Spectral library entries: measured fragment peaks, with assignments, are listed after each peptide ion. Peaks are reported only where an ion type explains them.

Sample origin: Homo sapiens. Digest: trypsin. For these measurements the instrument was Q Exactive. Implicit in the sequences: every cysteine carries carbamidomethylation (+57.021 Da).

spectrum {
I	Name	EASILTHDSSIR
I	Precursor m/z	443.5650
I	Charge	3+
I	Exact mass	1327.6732
# 质荷比;相对强度;归属
173.092;3;a2
173.129;12;internal-SI-28
175.119;4;y1
183.076;3;b2-18
187.144;2;internal-LT-28
201.123;3;internal-SI
215.139;2;internal-LT
239.114;5;internal-TH
253.093;3;internal-HD
270.108;2;b3-18
334.187;1;internal-LTH-18
348.676;2;y6-18^2
352.199;2;internal-LTH
357.680;63;y6^2
375.234;2;y3
399.199;5;y7-18^2
408.204;37;y7^2
425.213;2;b8-18^2
455.741;7;y8-18^2
462.267;38;y4
464.746;26;y8^2
564.804;7;y10^2
577.294;100;y5
714.354;81;y6
815.399;75;y7
928.486;43;y8
}
Certainty: confident

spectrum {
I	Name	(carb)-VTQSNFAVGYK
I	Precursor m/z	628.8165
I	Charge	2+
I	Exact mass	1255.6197
# 质荷比;相对强度;归属
129.102;1;y1-18
130.086;1;y1-17
143.082;4;b1
147.113;2;y1
226.118;1;b2-18
230.113;5;internal-TQ
310.175;3;y2
349.150;1;internal-SNF
367.198;20;y3
420.188;5;internal-SNFA
466.266;13;y4
498.248;5;y9-18^2
537.303;14;y5
684.371;11;y6
798.417;20;y7
885.444;100;y8
996.483;26;y9-17
1114.548;29;y10
}
Certainty: probable